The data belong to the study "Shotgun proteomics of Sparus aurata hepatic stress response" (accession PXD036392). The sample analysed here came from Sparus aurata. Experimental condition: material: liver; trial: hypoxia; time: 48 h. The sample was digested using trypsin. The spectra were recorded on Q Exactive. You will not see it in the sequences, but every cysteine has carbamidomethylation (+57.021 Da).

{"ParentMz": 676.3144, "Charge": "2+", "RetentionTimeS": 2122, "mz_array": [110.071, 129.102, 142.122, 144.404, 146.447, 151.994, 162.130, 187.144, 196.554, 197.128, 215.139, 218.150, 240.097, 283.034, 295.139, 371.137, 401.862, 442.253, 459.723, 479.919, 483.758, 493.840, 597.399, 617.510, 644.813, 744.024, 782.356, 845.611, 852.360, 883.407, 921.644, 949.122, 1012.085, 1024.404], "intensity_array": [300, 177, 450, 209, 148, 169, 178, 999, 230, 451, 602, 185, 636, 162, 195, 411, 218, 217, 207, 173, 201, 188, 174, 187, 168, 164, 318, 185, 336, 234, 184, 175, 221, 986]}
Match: LTLGDSSTEDDAK (prob. 0.90)
Modifications: none; Theoretical neutral mass: 1350.6151 Da; Explained intensity: 37%; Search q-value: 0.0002; Source protein: Serpin peptidase inhibitor, clade G (C1 inhibitor), member 1 (serping1, A0A671X2S7); Location: 151-163; Taxon: Sparus aurata; Residues the ladder does not order: L1-T2, G4-D5, S6-D11, A12-K13
Fragment ions: a2 (187.144) | y10 (1024.404) | b2 (215.139) | b2-H2O (197.128) | y8 (852.360) | y2 (218.150) | y1-H2O (129.102)